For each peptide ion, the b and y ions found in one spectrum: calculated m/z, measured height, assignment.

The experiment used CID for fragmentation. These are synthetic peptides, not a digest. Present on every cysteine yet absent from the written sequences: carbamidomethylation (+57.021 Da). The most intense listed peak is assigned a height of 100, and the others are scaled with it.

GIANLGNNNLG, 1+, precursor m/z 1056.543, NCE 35
m/z 526.2984 (I=3) (b6) / m/z 531.2521 (I=5) (y5) / m/z 588.2736 (I=26) (y6) / m/z 640.3413 (I=5) (b7) / m/z 701.3577 (I=36) (y7) / m/z 754.3842 (I=10) (b8)
m/z 815.4006 (I=38) (y8) / m/z 868.4272 (I=28) (b9) / m/z 886.4377 (I=54) (y9) / m/z 981.5112 (I=100) (b10)

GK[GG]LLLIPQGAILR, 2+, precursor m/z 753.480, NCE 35
m/z 288.2030 (I=3) (y2) / m/z 300.1666 (I=10) (b2) / m/z 329.2057 (I=20) (y6++) / m/z 376.7551 (I=1) (b6++) / m/z 401.2871 (I=6) (y3) / m/z 413.2507 (I=36) (b3)
m/z 425.2815 (I=4) (b7++) / m/z 434.2742 (I=2) (y8++) / m/z 472.3242 (I=4) (y4) / m/z 490.8162 (I=5) (y9++) / m/z 517.8215 (I=3) (b9++) / m/z 526.3348 (I=69) (b4)
m/z 529.3456 (I=11) (y5) / m/z 547.3582 (I=2) (y10++) / m/z 553.3400 (I=4) (b10++) / m/z 603.9003 (I=5) (y11++) / m/z 609.8821 (I=6) (b11++) / m/z 639.4188 (I=100) (b5)
m/z 657.4042 (I=9) (y6) / m/z 666.4241 (I=3) (b12++) / m/z 724.9692 (I=68) (y12++) / m/z 849.5557 (I=10) (b7) / m/z 867.5411 (I=91) (y8) / m/z 977.6143 (I=6) (b8)
m/z 980.6251 (I=67) (y9) / m/z 1034.6357 (I=2) (b9) / m/z 1093.7092 (I=46) (y10) / m/z 1105.6729 (I=7) (b10) / m/z 1206.7932 (I=28) (y11) / m/z 1218.7568 (I=5) (b11)
m/z 1331.8409 (I=6) (b12)

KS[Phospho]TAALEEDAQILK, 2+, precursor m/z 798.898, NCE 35
m/z 260.1969 (I=12) (y2) / m/z 296.1006 (I=11) (b2) / m/z 373.2809 (I=23) (y3) / m/z 408.7267 (I=2) (y7++) / m/z 455.6995 (I=2) (b8++) / m/z 468.1854 (I=3) (b4)
m/z 501.3395 (I=10) (y4) / m/z 513.2130 (I=2) (b9++) / m/z 539.2225 (I=7) (b5) / m/z 565.3086 (I=2) (y10++) / m/z 572.3766 (I=100) (y5) / m/z 600.8271 (I=2) (y11++)
m/z 612.7608 (I=7) (b11++) / m/z 651.3510 (I=3) (y12++) / m/z 652.3066 (I=22) (b6) / m/z 669.3029 (I=8) (b12++) / m/z 687.4036 (I=34) (y6) / m/z 725.8449 (I=4) (b13++)
m/z 734.8502 (I=9) (y13++) / m/z 781.3492 (I=44) (b7) / m/z 816.4462 (I=54) (y7) / m/z 910.3918 (I=14) (b8) / m/z 945.4888 (I=86) (y8) / m/z 1025.4187 (I=43) (b9)
m/z 1058.5729 (I=80) (y9) / m/z 1096.4558 (I=8) (b10) / m/z 1129.6100 (I=51) (y10) / m/z 1200.6471 (I=20) (y11) / m/z 1224.5144 (I=13) (b11) / m/z 1301.6947 (I=82) (y12)
m/z 1337.5985 (I=20) (b12) / m/z 1450.6825 (I=17) (b13) / m/z 1468.6931 (I=16) (y13)

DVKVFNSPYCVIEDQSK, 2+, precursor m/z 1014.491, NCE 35
m/z 343.1976 (I=2) (b3) / m/z 362.2034 (I=7) (y3) / m/z 442.2660 (I=23) (b4) / m/z 444.2347 (I=1) (b8++) / m/z 477.2303 (I=15) (y4) / m/z 525.7664 (I=2) (b9++)
m/z 571.2634 (I=4) (y9++) / m/z 589.3344 (I=14) (b5) / m/z 605.7817 (I=1) (b10++) / m/z 606.2729 (I=20) (y5) / m/z 619.7897 (I=1) (y10++) / m/z 655.3159 (I=1) (b11++)
m/z 703.3774 (I=10) (b6) / m/z 711.8579 (I=2) (b12++) / m/z 719.3570 (I=18) (y6) / m/z 720.3272 (I=8) (y12++) / m/z 776.3792 (I=1) (b13++) / m/z 790.4094 (I=10) (b7)
m/z 793.8614 (I=1) (y13++) / m/z 818.4254 (I=11) (y7) / m/z 833.8927 (I=2) (b14++) / m/z 843.3956 (I=3) (y14++) / m/z 887.4622 (I=5) (b8) / m/z 897.9220 (I=1) (b15++)
m/z 907.4431 (I=50) (y15++) / m/z 941.4380 (I=3) (b16++) / m/z 956.9773 (I=100) (y16++) / m/z 978.4561 (I=17) (y8) / m/z 1050.5255 (I=4) (b9) / m/z 1141.5194 (I=3) (y9)
m/z 1210.5562 (I=3) (b10) / m/z 1238.5721 (I=71) (y10) / m/z 1309.6245 (I=10) (b11) / m/z 1325.6042 (I=51) (y11) / m/z 1422.7086 (I=15) (b12) / m/z 1439.6471 (I=36) (y12)
m/z 1551.7512 (I=12) (b13) / m/z 1586.7156 (I=57) (y13) / m/z 1666.7781 (I=17) (b14) / m/z 1685.7839 (I=25) (y14) / m/z 1794.8367 (I=4) (b15) / m/z 1881.8688 (I=2) (b16)

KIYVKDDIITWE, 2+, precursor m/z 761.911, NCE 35
m/z 242.1863 (I=2) (b2) / m/z 334.1397 (I=21) (y2) / m/z 374.2236 (I=1) (b6++) / m/z 405.2496 (I=4) (b3) / m/z 435.1874 (I=18) (y3) / m/z 488.2791 (I=2) (b8++)
m/z 504.3181 (I=18) (b4) / m/z 544.8212 (I=2) (b9++) / m/z 548.2715 (I=10) (y4) / m/z 559.7900 (I=1) (y9++) / m/z 595.3450 (I=9) (b10++) / m/z 632.4130 (I=20) (b5)
m/z 641.3217 (I=3) (y10++) / m/z 661.3555 (I=7) (y5) / m/z 688.3846 (I=96) (b11++) / m/z 697.8638 (I=12) (y11++) / m/z 747.4399 (I=7) (b6) / m/z 776.3825 (I=2) (y6)
m/z 862.4669 (I=12) (b7) / m/z 891.4094 (I=3) (y7) / m/z 975.5510 (I=30) (b8) / m/z 1019.5044 (I=14) (y8) / m/z 1088.6350 (I=100) (b9) / m/z 1118.5729 (I=9) (y9)
m/z 1189.6827 (I=55) (b10) / m/z 1281.6361 (I=29) (y10) / m/z 1375.7620 (I=1) (b11) / m/z 1394.7202 (I=13) (y11)

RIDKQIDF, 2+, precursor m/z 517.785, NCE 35
m/z 166.0863 (I=3) (y1) / m/z 270.1924 (I=3) (b2) / m/z 281.1132 (I=13) (y2) / m/z 321.1901 (I=2) (b5++) / m/z 377.7321 (I=21) (b6++) / m/z 385.2194 (I=26) (b3)
m/z 394.1973 (I=3) (y3) / m/z 435.2456 (I=100) (b7++) / m/z 439.7346 (I=1) (y7++) / m/z 513.3143 (I=3) (b4) / m/z 641.3729 (I=16) (b5) / m/z 650.3508 (I=4) (y5)
m/z 754.4570 (I=21) (b6) / m/z 765.3777 (I=1) (y6) / m/z 869.4839 (I=2) (b7) / m/z 878.4618 (I=1) (y7)

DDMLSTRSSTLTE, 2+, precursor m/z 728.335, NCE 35
m/z 231.0612 (I=4) (b2) / m/z 249.1081 (I=31) (y2) / m/z 362.1017 (I=18) (b3) / m/z 410.1869 (I=1) (b7++) / m/z 447.7300 (I=2) (y8++) / m/z 453.7029 (I=1) (b8++)
m/z 463.2399 (I=9) (y4) / m/z 475.1857 (I=11) (b4) / m/z 491.2460 (I=1) (y9++) / m/z 547.7428 (I=3) (b10++) / m/z 550.2719 (I=6) (y5) / m/z 562.2177 (I=6) (b5)
m/z 604.2848 (I=15) (b11++) / m/z 613.3083 (I=16) (y11++) / m/z 637.3039 (I=62) (y6) / m/z 654.8087 (I=92) (b12++) / m/z 663.2654 (I=7) (b6) / m/z 670.8218 (I=25) (y12++)
m/z 793.4050 (I=9) (y7) / m/z 819.3665 (I=22) (b7) / m/z 894.4527 (I=16) (y8) / m/z 906.3986 (I=12) (b8) / m/z 981.4847 (I=40) (y9) / m/z 993.4306 (I=25) (b9)
m/z 1094.4783 (I=41) (b10) / m/z 1207.5624 (I=100) (b11) / m/z 1308.6100 (I=8) (b12)

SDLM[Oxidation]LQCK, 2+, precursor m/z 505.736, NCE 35
m/z 147.1128 (I=5) (y1) / m/z 203.0663 (I=23) (b2) / m/z 274.6467 (I=23) (y4++) / m/z 307.1435 (I=61) (y2) / m/z 316.1503 (I=20) (b3) / m/z 348.1644 (I=1) (y5++)
m/z 404.7064 (I=100) (y6++) / m/z 435.2020 (I=65) (y3) / m/z 462.2199 (I=7) (y7++) / m/z 463.1857 (I=89) (b4) / m/z 548.2861 (I=90) (y4) / m/z 576.2698 (I=57) (b5)
m/z 695.3215 (I=66) (y5) / m/z 704.3284 (I=32) (b6) / m/z 808.4056 (I=39) (y6) / m/z 864.3590 (I=26) (b7)

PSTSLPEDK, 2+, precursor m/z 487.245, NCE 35
m/z 147.1128 (I=5) (y1) / m/z 185.0921 (I=21) (b2) / m/z 244.6212 (I=6) (y4++) / m/z 262.1397 (I=57) (y2) / m/z 286.1397 (I=6) (b3) / m/z 301.1632 (I=4) (y5++)
m/z 373.1718 (I=9) (b4) / m/z 391.1823 (I=4) (y3) / m/z 395.2031 (I=2) (y7++) / m/z 583.3086 (I=2) (b6) / m/z 601.3192 (I=22) (y5) / m/z 688.3512 (I=43) (y6)
m/z 712.3512 (I=22) (b7) / m/z 789.3989 (I=100) (y7) / m/z 827.3781 (I=13) (b8) / m/z 876.4309 (I=50) (y8)

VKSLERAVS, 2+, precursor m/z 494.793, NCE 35
m/z 228.1707 (I=14) (b2) / m/z 315.2027 (I=3) (b3) / m/z 357.2189 (I=4) (b6++) / m/z 381.2112 (I=2) (y7++) / m/z 392.7374 (I=9) (b7++) / m/z 428.2867 (I=19) (b4)
m/z 432.2565 (I=6) (y4) / m/z 442.2716 (I=66) (b8++) / m/z 445.2587 (I=30) (y8++) / m/z 557.3293 (I=3) (b5) / m/z 561.2991 (I=7) (y5) / m/z 674.3832 (I=13) (y6)
m/z 713.4304 (I=3) (b6) / m/z 761.4152 (I=100) (y7) / m/z 784.4676 (I=5) (b7) / m/z 883.5359 (I=3) (b8)

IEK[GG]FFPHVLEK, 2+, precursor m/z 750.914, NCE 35
m/z 243.1339 (I=3) (b2) / m/z 276.1554 (I=4) (y2) / m/z 361.7134 (I=2) (y6++) / m/z 389.2395 (I=14) (y3) / m/z 390.2080 (I=9) (b5++) / m/z 435.2476 (I=2) (y7++)
m/z 485.2718 (I=27) (b3) / m/z 488.3079 (I=8) (y4) / m/z 508.7818 (I=2) (y8++) / m/z 556.7980 (I=2) (b8++) / m/z 613.3400 (I=5) (b9++) / m/z 625.3668 (I=5) (y5)
m/z 629.8508 (I=100) (y9++) / m/z 632.3402 (I=19) (b4) / m/z 677.8613 (I=17) (b10++) / m/z 694.3721 (I=44) (y10++) / m/z 722.4196 (I=75) (y6) / m/z 779.4086 (I=21) (b5)
m/z 869.4880 (I=37) (y7) / m/z 876.4614 (I=2) (b6) / m/z 1013.5203 (I=5) (b7) / m/z 1016.5564 (I=41) (y8) / m/z 1112.5887 (I=19) (b8) / m/z 1225.6729 (I=9) (b9)
m/z 1258.6942 (I=5) (y9) / m/z 1354.7155 (I=7) (b10)

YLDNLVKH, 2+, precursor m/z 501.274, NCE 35
m/z 156.0768 (I=26) (y1) / m/z 248.6657 (I=81) (y4++) / m/z 277.1547 (I=22) (b2) / m/z 284.1717 (I=10) (y2) / m/z 305.6872 (I=3) (y5++) / m/z 363.2007 (I=16) (y6++)
m/z 383.2401 (I=13) (y3) / m/z 392.1816 (I=17) (b3) / m/z 419.7427 (I=27) (y7++) / m/z 423.7396 (I=7) (b7++) / m/z 506.2245 (I=2) (b4) / m/z 610.3671 (I=26) (y5)
m/z 619.3086 (I=12) (b5) / m/z 718.3770 (I=17) (b6) / m/z 725.3940 (I=100) (y6) / m/z 838.4781 (I=9) (y7) / m/z 846.4720 (I=6) (b7)

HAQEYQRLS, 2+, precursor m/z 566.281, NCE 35
m/z 209.1033 (I=31) (b2) / m/z 337.1619 (I=12) (b3) / m/z 375.2350 (I=7) (y3) / m/z 457.2174 (I=24) (b7++) / m/z 462.2327 (I=2) (y7++) / m/z 466.2045 (I=9) (b4)
m/z 503.2936 (I=7) (y4) / m/z 513.7594 (I=100) (b8++) / m/z 629.2678 (I=6) (b5) / m/z 666.3569 (I=15) (y5) / m/z 757.3264 (I=6) (b6) / m/z 795.3995 (I=27) (y6)
m/z 923.4581 (I=79) (y7)

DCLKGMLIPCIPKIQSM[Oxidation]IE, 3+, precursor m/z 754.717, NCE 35
m/z 261.1445 (I=5) (y2) / m/z 408.1799 (I=1) (y3) / m/z 409.6986 (I=1) (b7++) / m/z 466.2406 (I=3) (b8++) / m/z 481.2548 (I=8) (y8++) / m/z 495.2119 (I=5) (y4)
m/z 537.7968 (I=2) (y9++) / m/z 594.7823 (I=4) (b10++) / m/z 623.2705 (I=3) (y5) / m/z 651.3243 (I=22) (b11++) / m/z 666.3385 (I=100) (y11++) / m/z 699.8508 (I=3) (b12++)
m/z 722.8806 (I=2) (y12++) / m/z 736.3546 (I=5) (y6) / m/z 818.3899 (I=7) (b7) / m/z 820.4402 (I=8) (b14++) / m/z 844.9428 (I=2) (y14++) / m/z 864.4495 (I=1) (y7)
m/z 884.4695 (I=17) (b15++) / m/z 927.9855 (I=3) (b16++) / m/z 931.4740 (I=54) (b8) / m/z 937.5010 (I=1) (y16++) / m/z 961.5023 (I=24) (y8) / m/z 994.0431 (I=2) (y17++)
m/z 1001.5032 (I=56) (b17++) / m/z 1058.0453 (I=23) (b18++) / m/z 1074.5863 (I=3) (y9) / m/z 1188.5574 (I=2) (b10) / m/z 1301.6415 (I=4) (b11) / m/z 1331.6698 (I=3) (y11)